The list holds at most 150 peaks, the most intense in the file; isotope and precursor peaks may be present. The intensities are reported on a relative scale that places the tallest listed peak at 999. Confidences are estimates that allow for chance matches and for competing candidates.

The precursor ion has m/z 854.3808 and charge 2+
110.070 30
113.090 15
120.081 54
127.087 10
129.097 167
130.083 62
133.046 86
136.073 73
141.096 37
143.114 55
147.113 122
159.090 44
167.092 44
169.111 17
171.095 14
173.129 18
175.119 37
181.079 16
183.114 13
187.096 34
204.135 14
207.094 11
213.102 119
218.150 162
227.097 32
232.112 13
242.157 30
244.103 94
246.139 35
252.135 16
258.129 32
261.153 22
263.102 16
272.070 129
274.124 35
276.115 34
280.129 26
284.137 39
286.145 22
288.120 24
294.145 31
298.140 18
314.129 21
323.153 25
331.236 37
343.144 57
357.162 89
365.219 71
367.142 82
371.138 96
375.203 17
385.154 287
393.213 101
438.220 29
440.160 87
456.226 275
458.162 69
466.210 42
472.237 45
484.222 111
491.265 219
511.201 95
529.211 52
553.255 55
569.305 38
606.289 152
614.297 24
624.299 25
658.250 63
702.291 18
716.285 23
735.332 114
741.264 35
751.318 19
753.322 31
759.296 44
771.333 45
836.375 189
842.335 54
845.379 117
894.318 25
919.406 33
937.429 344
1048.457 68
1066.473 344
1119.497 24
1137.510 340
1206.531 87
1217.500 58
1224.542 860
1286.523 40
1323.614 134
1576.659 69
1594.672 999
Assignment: IE(-h2o)C(cam)VSAETTEDC(cam)IAK (90%)
Chemical formula: C69H114N18O28S2; Theoretical neutral mass: 1706.7491 Da; Intensity explained: 69%; Bond coverage: 13 of 14; Protein: Serotransferrin (TF, P02787); Protein positions: 385-399; Precursor neutral mass: 1706.747 Da
Labelled peaks: y1 147.113, y2 218.150, internal E(-h2o)C(cam) 272.070, internal C(cam)I 274.124, internal SAE 288.120, y3 331.236, a3 357.162, b3-H2O 367.142, internal E(-h2o)C(cam)V 371.138, b3 385.154, a4 456.226, b4-H2O 466.210, b4 484.222, y4 491.265, y5 606.289, y6 735.332, b7-H2O 753.322, b7 771.333, y7 836.375, precursor-H2O++ 845.379, y8 937.429, y9-H2O 1048.457, y9 1066.473, y10-H2O 1119.497, y10 1137.510, y11-H2O 1206.531, b11 1217.500, y11 1224.542, y12 1323.614, y14-H2O 1576.659, y14 1594.672

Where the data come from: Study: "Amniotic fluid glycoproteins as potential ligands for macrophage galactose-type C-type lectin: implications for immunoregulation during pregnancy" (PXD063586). The material is from Homo sapiens. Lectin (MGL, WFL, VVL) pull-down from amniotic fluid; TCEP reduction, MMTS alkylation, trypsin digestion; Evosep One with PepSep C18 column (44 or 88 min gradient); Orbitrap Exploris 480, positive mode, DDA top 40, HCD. The digest was prepared with trypsin. Spectrometer: Orbitrap Exploris 480.